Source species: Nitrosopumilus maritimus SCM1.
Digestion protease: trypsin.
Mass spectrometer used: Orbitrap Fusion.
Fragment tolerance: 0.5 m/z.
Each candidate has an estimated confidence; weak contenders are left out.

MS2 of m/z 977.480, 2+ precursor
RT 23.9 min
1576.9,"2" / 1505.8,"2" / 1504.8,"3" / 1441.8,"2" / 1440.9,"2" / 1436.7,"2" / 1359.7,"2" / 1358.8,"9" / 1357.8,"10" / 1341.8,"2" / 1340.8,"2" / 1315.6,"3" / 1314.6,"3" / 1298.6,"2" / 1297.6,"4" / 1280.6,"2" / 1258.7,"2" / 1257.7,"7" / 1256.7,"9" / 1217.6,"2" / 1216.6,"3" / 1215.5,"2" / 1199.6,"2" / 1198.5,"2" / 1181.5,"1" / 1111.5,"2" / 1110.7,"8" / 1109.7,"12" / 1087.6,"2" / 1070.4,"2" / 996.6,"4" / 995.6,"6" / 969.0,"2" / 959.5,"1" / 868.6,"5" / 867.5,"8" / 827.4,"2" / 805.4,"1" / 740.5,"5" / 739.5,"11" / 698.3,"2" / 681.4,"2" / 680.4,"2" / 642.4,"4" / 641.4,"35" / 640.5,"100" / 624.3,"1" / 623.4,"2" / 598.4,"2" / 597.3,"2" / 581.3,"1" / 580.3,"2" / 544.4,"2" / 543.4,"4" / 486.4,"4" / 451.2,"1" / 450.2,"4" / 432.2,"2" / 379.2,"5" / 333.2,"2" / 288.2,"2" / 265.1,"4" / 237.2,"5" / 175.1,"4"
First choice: TYNAM(+15.99)TFNQQVPGPTLR (0.99)
Modified residues: oxidation on M5
Chemical formula: C85H132N24O27S
Theoretical neutral mass: 1952.9414 Da
Matched intensity: 85%
Bonds covered: 14 of 16
Species: Nitrosopumilus maritimus
Observed mass: 1952.945 Da
Order not shown by the fragments: T1-Y2, P14-T15
Labelled peaks: y1 +R = 175.1, y2 +L = 288.2, y4 +PT = 486.4, y5 +G = 543.4, y6 +P = 640.5, y7 +V = 739.5, y8 +Q = 867.5, y9 +Q = 995.6, y10 +N = 1109.7, y11 +F = 1256.7, y12 +T = 1357.8, y13 +M(+15.99) = 1504.8, b2 +TY = 265.1, b3 +N = 379.2, b4 +A = 450.2, b5 +M(+15.99) = 597.3, b6 +T = 698.3, b8 +FN = 959.5, b10 +QQ = 1215.5, b11 +V = 1314.6, b6-H2O = 680.4, b7-H2O = 827.4, b10-NH3 = 1198.5, b11-NH3 = 1297.6, a2 = 237.2, b4 iso1 = 451.2, y6 iso1 = 641.4, y7 iso1 = 740.5, y8 iso1 = 868.6, y9 iso1 = 996.6, y10 iso1 = 1110.7, y11 iso1 = 1257.7, b11-NH3 iso1 = 1298.6, b11 iso1 = 1315.6, y12 iso1 = 1358.8, y13 iso1 = 1505.8